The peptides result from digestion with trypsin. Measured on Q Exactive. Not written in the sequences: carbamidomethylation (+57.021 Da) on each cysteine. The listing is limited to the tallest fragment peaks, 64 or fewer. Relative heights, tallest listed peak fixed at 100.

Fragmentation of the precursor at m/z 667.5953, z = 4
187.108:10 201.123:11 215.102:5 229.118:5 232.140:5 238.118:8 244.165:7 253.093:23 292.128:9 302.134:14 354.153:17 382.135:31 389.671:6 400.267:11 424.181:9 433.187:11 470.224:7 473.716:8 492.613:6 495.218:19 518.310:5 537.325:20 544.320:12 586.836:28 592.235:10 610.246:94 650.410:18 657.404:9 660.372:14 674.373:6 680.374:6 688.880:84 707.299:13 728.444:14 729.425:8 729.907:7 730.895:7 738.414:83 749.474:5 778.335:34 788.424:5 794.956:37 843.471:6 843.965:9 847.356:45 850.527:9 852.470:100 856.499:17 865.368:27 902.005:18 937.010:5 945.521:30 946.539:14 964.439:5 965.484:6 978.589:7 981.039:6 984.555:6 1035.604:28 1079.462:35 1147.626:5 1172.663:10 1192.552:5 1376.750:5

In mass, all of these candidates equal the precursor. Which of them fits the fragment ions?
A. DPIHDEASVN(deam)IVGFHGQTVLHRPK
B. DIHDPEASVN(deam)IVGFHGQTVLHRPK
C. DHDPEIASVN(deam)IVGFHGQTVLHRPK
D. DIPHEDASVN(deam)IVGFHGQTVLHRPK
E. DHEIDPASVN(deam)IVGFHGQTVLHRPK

Candidate E, DHEIDPASVN(deam)IVGFHGQTVLHRPK. A count of matched b and y ions gives 30 for A, 31 for B, 31 for C, 31 for D and 34 for E.

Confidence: near certain
Annotated peaks: 187.108 -> internal-SV; 201.123 -> internal-TV; 215.102 -> internal-VN(deam); 229.118 -> internal-ID; 244.165 -> y2+; 253.093 -> b2+; 302.134 -> internal-SVN(deam); 354.153 -> b6++; 382.135 -> b3+; 389.671 -> b7++; 400.267 -> y3+; 424.181 -> b8-H2O++; 433.187 -> b8++; 470.224 -> internal-PASVN(deam); 473.716 -> b9-H2O++; 492.613 -> y13+++; 495.218 -> b4+; 518.310 -> y9++; 537.325 -> y4+; 586.836 -> y10++; 592.235 -> b5-H2O+; 610.246 -> b5+; 650.410 -> y5+; 660.372 -> y11++; 680.374 -> y12-NH3++; 688.880 -> y12++; 707.299 -> b6+; 729.907 -> y13-NH3++; 738.414 -> y13++; 749.474 -> y6+; 778.335 -> b7+; 794.956 -> y14++; 843.471 -> y15-H2O++; 843.965 -> y15-NH3++; 847.356 -> b8-H2O+; 850.527 -> y7+; 852.470 -> y15++; 865.368 -> b8+; 902.005 -> y16++; 937.010 -> y17-NH3++; 945.521 -> y17++; 964.439 -> b9+; 978.589 -> y8+; 981.039 -> y18++; 1035.604 -> y9+; 1079.462 -> b10+; 1172.663 -> y10+; 1192.552 -> b11+; 1376.750 -> y12+